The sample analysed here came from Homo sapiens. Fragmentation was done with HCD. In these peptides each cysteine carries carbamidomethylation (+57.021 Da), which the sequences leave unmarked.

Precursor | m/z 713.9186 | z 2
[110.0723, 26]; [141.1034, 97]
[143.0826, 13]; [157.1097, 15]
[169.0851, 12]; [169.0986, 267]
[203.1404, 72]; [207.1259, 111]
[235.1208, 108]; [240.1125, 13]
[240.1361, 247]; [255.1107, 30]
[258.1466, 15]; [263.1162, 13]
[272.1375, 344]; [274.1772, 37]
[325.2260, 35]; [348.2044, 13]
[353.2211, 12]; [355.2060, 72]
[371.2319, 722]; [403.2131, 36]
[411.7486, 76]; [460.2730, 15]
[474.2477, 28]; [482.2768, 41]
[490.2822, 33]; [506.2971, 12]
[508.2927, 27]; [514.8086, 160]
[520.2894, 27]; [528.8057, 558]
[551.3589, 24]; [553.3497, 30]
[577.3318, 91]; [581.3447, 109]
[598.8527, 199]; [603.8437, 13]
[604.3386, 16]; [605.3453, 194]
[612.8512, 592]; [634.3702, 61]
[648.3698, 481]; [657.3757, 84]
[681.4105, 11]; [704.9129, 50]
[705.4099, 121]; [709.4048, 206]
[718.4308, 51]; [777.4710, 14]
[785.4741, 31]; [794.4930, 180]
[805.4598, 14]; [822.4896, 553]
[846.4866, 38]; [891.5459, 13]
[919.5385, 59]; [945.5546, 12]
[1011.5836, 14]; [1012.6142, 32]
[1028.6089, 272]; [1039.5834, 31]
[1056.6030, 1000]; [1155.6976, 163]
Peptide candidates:
  RDPLVQLPHPAAL | firm
Modified residues: none
Theoretical neutral mass: 1425.8092 Da
Protein: TBC1 domain family member 25 (TBC1D25, Q3MII6)
Residues: 521-533
Protein's organism: Homo sapiens
Precursor neutral mass: 1425.823 Da
Annotation:
[110.0723, 26] (imm(H)); [141.1034, 97] (int(PA-CO))
[143.0826, 13] (int(AA)); [157.1097, 15] (unknown)
[169.0851, 12] (unknown); [169.0986, 267] (int(PA))
[203.1404, 72] (y2); [207.1259, 111] (int(PH-CO))
[235.1208, 108] (int(PH)); [240.1125, 13] (unknown)
[240.1361, 247] (int(PAA)); [255.1107, 30] (b2-NH3)
[258.1466, 15] (unknown); [263.1162, 13] (unknown)
[272.1375, 344] (b2); [274.1772, 37] (y3)
[325.2260, 35] (unknown); [348.2044, 13] (int(LPH))
[353.2211, 12] (y4-H2O); [355.2060, 72] (b6++)
[371.2319, 722] (y4); [403.2131, 36] (int(PHPA))
[411.7486, 76] (b7++); [460.2730, 15] (b8++)
[474.2477, 28] (int(PHPAA)); [482.2768, 41] (b4)
[490.2822, 33] (unknown); [506.2971, 12] (unknown)
[508.2927, 27] (y5); [514.8086, 160] (unknown)
[520.2894, 27] (b9-NH3++); [528.8057, 558] (b9++)
[551.3589, 24] (int(PLVQL)); [553.3497, 30] (a5)
[577.3318, 91] (b10++); [581.3447, 109] (b5)
[598.8527, 199] (unknown); [603.8437, 13] (b11-H2O++)
[604.3386, 16] (b11-NH3++); [605.3453, 194] (y6)
[612.8512, 592] (b11++); [634.3702, 61] (unknown)
[648.3698, 481] (b12++); [657.3757, 84] (unknown)
[681.4105, 11] (a6); [704.9129, 50] (prec-H2O++)
[705.4099, 121] (prec-NH3++); [709.4048, 206] (b6)
[718.4308, 51] (y7); [777.4710, 14] (unknown)
[785.4741, 31] (unknown); [794.4930, 180] (a7)
[805.4598, 14] (b7-NH3); [822.4896, 553] (b7)
[846.4866, 38] (y8); [891.5459, 13] (a8)
[919.5385, 59] (b8); [945.5546, 12] (y9)
[1011.5836, 14] (unknown); [1012.6142, 32] (unknown)
[1028.6089, 272] (a9); [1039.5834, 31] (b9-NH3)
[1056.6030, 1000] (b9); [1155.6976, 163] (y11)